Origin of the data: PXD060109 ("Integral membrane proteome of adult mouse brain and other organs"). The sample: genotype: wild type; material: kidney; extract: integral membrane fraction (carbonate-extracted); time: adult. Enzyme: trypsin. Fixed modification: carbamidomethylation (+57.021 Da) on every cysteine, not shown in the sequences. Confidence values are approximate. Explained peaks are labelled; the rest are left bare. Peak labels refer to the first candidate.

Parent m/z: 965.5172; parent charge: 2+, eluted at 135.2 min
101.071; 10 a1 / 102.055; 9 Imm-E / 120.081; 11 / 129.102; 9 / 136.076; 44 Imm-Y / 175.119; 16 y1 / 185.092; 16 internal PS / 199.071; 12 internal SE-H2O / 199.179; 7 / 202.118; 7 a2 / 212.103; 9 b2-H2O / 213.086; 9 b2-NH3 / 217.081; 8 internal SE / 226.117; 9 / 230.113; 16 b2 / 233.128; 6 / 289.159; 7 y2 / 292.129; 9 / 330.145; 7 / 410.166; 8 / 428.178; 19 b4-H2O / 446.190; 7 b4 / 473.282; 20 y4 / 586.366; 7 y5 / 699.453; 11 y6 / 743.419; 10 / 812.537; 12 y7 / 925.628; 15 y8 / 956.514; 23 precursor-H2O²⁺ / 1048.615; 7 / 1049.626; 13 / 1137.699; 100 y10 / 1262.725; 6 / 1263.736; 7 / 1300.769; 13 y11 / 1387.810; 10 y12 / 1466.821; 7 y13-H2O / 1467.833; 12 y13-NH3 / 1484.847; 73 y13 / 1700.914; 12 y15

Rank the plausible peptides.
QTSEPSYPDILLIAINR
Assignment confidence: firm, 99%

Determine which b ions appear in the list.
b2 and b4.

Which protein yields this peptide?
Unconventional myosin-VIIb (Myo7b, Q99MZ6), residues 2013 to 2029.